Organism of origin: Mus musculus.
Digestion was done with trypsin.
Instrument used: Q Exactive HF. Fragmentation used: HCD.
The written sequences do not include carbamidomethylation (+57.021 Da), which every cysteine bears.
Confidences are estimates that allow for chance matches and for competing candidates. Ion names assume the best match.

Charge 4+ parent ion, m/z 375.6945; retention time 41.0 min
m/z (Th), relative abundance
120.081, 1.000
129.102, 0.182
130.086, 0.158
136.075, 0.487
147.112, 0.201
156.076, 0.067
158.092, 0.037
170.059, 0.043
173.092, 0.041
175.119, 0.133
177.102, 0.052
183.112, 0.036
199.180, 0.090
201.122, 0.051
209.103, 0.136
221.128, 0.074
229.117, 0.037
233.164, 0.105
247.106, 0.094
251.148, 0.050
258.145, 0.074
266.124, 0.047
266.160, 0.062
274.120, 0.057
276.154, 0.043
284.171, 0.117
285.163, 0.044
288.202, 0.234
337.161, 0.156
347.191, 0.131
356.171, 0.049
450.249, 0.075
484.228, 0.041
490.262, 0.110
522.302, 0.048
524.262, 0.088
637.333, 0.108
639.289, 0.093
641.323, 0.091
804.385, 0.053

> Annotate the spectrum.
147.11 y1 | 284.17 y2 | 641.32 y5 | 804.39 y6 | 356.17 b3 | 484.23 b4 | 129.10 y1-H2O | 130.09 y1-NH3 | 266.16 y2-H2O | 209.10 int. AH | 251.15 int. LH | 266.12 int. HQ | 337.16 int. AHQ | 120.08 imm F | 136.08 imm Y

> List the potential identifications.
FAHQLVYDELHK [99%]

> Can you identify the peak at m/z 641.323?
m/z 641.323 corresponds to y5, i.e. the last 5 residues (DELHK), charge 1+.

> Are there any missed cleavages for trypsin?
No.